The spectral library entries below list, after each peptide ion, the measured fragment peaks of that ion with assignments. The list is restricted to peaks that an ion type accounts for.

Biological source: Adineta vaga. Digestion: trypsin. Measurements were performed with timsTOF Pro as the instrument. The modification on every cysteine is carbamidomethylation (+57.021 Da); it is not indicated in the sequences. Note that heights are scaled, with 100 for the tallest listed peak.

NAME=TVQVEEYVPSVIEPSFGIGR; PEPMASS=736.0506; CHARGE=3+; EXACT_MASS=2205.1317
    m/z (Th)    Abundance   assignment
======================================
     284.162          3.8     int. VPS
     329.182          5.4           b3
     367.203          4.1        y7 2+
     402.246          9.0           y4
     422.157          5.2     int. EEY
     428.247          5.2           b4
     486.221          8.0    int. QVEE
     526.288         10.5   int. PSVIE
     540.269          4.9       b5-NH3
     549.318          5.4           y5
     557.294         10.4           b5
     629.844         12.9       y12 2+
     636.343         13.0           y6
     658.344          3.5           a6
     686.335         20.0           b6
     716.376          3.8       y7-NH3
     733.400        100.0           y7
     831.391         16.3       b7-H2O
     849.396         24.1           b7
     862.443         42.6           y8
     930.448          8.8       b8-H2O
     948.468         22.4           b8
     975.524         21.6           y9
    1074.598          3.7          y10
    1258.682         11.0          y12
//
Reliability: firm, 99%

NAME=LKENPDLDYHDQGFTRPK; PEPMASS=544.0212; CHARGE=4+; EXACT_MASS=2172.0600
    m/z (Th)    Abundance   assignment
======================================
     244.166         21.8           y2
     371.225         17.2           b3
     400.269         25.1           y3
     467.259         19.6       b4-H2O
     485.274        100.0           b4
     501.312         61.2           y4
     539.521         19.6 parent-H2O 4+
     563.605         43.3       y14 3+
     624.815         49.2       y10 2+
     648.378         32.5           y5
     682.325         89.0       y11 2+
     688.379         16.7       y6-NH3
     697.355         64.6           b6
     705.400         28.9           y6
     738.869         80.0       y12 2+
     787.379         16.7   y13-H2O 2+
     796.379         31.4       y13 2+
     833.462         41.7           y7
     844.902         19.7       y14 2+
     845.411         22.5   y14 2+ 13C
     948.492         62.6           y8
//
Reliability: firm, 99%